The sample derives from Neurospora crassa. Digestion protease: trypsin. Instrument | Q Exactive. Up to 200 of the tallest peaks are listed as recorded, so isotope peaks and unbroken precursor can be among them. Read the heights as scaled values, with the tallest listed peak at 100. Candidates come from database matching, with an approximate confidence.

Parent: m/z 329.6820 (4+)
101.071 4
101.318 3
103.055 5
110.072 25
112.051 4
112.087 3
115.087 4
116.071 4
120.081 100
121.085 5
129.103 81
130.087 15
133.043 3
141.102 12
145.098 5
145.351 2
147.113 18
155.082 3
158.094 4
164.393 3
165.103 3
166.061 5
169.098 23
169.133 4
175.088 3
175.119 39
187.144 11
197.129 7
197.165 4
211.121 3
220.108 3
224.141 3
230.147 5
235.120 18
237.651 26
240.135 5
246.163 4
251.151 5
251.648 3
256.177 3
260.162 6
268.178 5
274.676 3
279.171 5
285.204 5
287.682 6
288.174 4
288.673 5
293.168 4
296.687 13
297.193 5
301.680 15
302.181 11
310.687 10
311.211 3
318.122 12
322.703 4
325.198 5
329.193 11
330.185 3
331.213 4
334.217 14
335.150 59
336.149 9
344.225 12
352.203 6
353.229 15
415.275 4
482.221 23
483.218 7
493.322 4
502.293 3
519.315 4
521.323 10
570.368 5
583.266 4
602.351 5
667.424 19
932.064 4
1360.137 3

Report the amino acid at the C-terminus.
R = arginine.

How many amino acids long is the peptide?
Its length is 10 residues.

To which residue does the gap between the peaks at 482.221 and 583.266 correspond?
The gap is 101.045, which matches threonine (T), residue mass 101.048.

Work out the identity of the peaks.
| m/z | ion |
|---|---|
| 175.119 | y1 |
| 335.150 | y2 |
| 482.221 | y3 |
| 583.266 | y4 |
| 285.204 | b2 |
| 519.315 | b4 |
| 260.162 | b4 2+ |
| 310.687 | b5 2+ |
| 158.094 | y1-NH3 |
| 318.122 | y2-NH3 |
| 268.178 | b2-NH3 |
| 502.293 | b4-NH3 |
| 251.648 | b4-NH3 2+ |
| 602.351 | b5-H2O |
| 301.680 | b5-H2O 2+ |
| 235.120 | internal PH |
| 110.072 | immonium H |
| 112.087 | immonium R-NH3 |
| 120.081 | immonium F |
| 133.043 | immonium C(cam) |
| 121.085 | immonium F isotope |
| 302.181 | b5-H2O 2+ isotope |

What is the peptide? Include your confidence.
KRPHTITFC(cam)R (prob. 99%)

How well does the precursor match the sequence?
The calculated m/z is 329.6818, so the error is +0.7 ppm.

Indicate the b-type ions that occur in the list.
b2, b4 and b5.